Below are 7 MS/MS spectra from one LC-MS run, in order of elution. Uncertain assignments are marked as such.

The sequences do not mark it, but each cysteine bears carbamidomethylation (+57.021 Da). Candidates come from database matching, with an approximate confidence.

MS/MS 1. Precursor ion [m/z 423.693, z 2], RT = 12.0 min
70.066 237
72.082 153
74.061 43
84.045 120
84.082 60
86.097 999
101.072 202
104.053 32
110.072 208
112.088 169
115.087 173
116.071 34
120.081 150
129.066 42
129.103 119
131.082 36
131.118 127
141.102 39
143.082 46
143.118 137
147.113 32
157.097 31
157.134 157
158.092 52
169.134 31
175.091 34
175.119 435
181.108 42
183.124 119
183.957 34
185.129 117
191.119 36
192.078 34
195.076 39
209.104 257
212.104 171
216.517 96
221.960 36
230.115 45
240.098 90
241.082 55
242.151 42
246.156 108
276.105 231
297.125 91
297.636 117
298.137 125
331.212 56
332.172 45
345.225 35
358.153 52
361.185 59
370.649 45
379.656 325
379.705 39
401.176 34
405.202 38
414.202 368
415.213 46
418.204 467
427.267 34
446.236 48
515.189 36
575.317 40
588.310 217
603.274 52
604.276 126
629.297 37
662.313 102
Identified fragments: none
ID: no confident match

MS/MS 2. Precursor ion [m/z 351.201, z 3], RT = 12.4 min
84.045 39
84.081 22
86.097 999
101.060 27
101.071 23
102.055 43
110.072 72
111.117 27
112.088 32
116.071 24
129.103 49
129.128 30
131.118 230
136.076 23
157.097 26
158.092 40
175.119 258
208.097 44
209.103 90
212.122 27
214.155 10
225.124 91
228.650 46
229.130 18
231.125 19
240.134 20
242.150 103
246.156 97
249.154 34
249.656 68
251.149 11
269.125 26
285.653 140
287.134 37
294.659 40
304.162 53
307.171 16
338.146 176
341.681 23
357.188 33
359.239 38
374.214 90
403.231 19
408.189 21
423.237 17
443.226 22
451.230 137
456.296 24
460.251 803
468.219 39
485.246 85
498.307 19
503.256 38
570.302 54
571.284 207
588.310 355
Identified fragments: none
ID: no confident match

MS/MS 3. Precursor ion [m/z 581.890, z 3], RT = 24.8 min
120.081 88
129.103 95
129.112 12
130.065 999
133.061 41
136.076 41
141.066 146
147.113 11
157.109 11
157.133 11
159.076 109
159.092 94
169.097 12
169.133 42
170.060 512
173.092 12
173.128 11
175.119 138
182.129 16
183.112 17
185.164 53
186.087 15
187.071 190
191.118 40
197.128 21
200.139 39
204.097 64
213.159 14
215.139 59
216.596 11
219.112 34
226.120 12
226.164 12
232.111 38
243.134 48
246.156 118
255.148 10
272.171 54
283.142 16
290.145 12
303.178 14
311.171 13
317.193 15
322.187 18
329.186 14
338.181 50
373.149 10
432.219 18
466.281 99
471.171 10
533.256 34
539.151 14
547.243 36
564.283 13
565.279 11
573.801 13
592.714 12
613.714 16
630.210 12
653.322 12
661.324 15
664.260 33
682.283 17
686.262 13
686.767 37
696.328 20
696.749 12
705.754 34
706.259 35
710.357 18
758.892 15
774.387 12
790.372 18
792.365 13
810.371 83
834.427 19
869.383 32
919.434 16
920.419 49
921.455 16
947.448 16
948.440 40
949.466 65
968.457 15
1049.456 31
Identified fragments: none
ID: no confident match

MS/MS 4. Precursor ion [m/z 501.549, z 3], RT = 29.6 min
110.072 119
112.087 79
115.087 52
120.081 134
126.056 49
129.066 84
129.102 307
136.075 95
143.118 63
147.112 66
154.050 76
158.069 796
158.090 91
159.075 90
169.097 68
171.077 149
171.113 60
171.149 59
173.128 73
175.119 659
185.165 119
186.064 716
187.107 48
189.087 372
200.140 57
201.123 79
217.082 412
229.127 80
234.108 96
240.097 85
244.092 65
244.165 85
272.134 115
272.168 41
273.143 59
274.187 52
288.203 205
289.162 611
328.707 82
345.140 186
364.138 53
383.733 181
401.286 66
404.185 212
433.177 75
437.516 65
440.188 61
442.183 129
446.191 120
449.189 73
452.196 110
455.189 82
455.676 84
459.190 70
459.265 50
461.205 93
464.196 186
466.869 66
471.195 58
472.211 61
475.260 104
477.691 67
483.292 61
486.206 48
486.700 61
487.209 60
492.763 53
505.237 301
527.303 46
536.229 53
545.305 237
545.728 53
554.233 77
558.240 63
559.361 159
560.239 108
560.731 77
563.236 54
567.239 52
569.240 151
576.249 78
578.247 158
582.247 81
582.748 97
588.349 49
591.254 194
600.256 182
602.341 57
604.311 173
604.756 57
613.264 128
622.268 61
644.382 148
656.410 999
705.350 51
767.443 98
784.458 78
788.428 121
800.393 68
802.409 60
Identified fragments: none
ID: no peptide assigned

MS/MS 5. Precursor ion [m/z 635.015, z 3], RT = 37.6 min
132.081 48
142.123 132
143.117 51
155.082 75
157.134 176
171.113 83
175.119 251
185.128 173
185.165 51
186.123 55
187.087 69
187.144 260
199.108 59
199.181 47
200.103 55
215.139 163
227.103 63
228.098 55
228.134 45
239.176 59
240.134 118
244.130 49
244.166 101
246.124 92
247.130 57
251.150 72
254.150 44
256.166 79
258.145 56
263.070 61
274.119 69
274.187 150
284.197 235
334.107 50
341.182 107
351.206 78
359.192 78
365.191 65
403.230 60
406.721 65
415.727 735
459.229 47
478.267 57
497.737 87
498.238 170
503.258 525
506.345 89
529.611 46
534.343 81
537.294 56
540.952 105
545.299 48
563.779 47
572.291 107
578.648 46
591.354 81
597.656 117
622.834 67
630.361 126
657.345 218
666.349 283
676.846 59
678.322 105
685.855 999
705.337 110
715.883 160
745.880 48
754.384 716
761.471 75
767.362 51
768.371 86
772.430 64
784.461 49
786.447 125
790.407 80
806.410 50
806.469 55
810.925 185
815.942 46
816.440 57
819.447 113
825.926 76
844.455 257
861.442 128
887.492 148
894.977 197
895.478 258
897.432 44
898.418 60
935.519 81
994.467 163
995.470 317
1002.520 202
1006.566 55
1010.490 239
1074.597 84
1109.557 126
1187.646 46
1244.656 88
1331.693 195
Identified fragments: none
ID: unassigned

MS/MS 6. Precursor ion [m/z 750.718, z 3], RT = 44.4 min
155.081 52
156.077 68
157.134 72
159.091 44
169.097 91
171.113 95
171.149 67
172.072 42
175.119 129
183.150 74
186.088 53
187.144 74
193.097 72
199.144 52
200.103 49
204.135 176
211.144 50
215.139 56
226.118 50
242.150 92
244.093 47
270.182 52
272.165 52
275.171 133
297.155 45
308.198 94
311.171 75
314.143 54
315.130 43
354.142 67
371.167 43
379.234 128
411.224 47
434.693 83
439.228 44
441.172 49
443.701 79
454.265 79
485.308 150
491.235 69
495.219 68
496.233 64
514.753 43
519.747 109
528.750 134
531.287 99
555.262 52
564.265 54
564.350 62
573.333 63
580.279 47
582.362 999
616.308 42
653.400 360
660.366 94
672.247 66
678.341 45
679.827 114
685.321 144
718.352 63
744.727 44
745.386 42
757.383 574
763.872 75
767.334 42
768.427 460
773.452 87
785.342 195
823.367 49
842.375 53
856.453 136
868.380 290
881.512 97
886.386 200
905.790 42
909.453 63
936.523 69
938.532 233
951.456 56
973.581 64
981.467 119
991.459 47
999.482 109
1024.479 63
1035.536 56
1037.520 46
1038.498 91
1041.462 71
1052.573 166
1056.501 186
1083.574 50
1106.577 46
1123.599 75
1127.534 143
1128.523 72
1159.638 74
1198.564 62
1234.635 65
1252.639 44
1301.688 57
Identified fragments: none
ID: none found

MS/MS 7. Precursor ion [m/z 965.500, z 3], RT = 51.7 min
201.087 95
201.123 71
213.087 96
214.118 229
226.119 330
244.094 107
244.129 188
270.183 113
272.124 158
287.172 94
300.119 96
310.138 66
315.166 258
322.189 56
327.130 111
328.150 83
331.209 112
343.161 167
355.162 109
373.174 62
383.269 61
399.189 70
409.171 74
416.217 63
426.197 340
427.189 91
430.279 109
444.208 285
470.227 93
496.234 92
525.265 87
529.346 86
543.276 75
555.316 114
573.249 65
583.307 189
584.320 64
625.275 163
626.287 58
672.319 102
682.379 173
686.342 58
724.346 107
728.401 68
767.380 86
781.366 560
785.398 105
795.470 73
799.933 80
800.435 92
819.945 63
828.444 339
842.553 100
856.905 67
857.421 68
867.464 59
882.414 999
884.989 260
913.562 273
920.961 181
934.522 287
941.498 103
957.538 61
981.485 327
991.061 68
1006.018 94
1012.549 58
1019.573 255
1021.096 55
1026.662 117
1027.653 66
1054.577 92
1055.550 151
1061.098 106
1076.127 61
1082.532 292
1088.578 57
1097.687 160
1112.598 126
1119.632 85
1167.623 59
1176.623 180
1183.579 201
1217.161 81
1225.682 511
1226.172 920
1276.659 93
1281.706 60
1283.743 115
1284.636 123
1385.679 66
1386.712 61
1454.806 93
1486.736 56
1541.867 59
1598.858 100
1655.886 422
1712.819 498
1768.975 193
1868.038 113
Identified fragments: none
ID: unassigned

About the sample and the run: Organism of origin: Frankia alni ACN14a. Sample conditions: strain: ACN14a. Enzyme used for proteolysis: trypsin. Instrument for these spectra: Q Exactive.